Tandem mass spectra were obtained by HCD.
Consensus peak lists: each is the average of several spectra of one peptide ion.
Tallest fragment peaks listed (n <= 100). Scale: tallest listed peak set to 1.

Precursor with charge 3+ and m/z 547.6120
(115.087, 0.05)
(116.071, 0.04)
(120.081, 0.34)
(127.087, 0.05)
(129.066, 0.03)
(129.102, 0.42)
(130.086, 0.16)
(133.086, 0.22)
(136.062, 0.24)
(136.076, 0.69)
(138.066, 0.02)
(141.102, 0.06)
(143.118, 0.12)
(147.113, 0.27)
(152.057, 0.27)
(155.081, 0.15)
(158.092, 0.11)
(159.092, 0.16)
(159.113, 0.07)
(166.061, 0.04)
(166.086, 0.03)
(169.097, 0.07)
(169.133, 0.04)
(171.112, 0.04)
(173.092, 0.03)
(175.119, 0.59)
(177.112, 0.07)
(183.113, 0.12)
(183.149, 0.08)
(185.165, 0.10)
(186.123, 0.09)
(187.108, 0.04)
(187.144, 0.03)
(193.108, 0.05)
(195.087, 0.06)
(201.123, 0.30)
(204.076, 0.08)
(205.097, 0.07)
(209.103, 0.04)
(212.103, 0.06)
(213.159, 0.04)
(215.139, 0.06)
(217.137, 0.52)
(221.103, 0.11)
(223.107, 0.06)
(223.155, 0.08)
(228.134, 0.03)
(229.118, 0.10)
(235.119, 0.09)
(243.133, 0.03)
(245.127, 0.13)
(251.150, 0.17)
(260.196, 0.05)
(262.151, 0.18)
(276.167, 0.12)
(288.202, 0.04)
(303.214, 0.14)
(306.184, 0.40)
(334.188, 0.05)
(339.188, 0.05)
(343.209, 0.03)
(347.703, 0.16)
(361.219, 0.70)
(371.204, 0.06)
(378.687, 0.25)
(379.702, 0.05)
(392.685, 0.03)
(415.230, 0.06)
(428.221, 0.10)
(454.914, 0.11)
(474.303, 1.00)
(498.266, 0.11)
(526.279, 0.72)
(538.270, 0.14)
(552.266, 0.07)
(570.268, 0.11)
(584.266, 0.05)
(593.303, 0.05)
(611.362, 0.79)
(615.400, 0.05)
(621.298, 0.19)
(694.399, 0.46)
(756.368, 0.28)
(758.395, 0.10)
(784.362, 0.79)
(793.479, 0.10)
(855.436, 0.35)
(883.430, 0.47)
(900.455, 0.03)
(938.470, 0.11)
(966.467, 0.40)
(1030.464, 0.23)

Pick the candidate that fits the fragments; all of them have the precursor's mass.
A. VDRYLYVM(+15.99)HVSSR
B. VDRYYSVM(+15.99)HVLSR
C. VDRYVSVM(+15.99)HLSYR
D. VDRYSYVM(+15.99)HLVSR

VDRYSYVM(+15.99)HLVSR, labeled D. b and y ions matched: 3 for A, 13 for B, 4 for C and 15 for D.

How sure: almost certain
Matched peaks: 136.076 -> imm. Y, 158.092 -> y1-NH3, 175.119 -> y1, 185.165 -> internal LV-CO, 187.108 -> a2, 213.159 -> internal LV, 223.155 -> internal HL-CO, 245.127 -> y2-NH3, 251.150 -> internal HL, 262.151 -> y2, 306.184 -> y5²⁺, 343.209 -> a3, 347.703 -> y6-CH4SO²⁺, 361.219 -> y3, 371.204 -> b3, 379.702 -> y6²⁺, 392.685 -> b6²⁺, 474.303 -> y4, 526.279 -> precursor-CH4SO³⁺, 570.268 -> internal RYSY, 584.266 -> b9²⁺, 593.303 -> a5, 611.362 -> y5, 621.298 -> b5, 694.399 -> y6-CH4SO, 756.368 -> a6, 758.395 -> y6, 784.362 -> b6, 855.436 -> a7, 883.430 -> b7, 966.467 -> b8-CH4SO, 1030.464 -> b8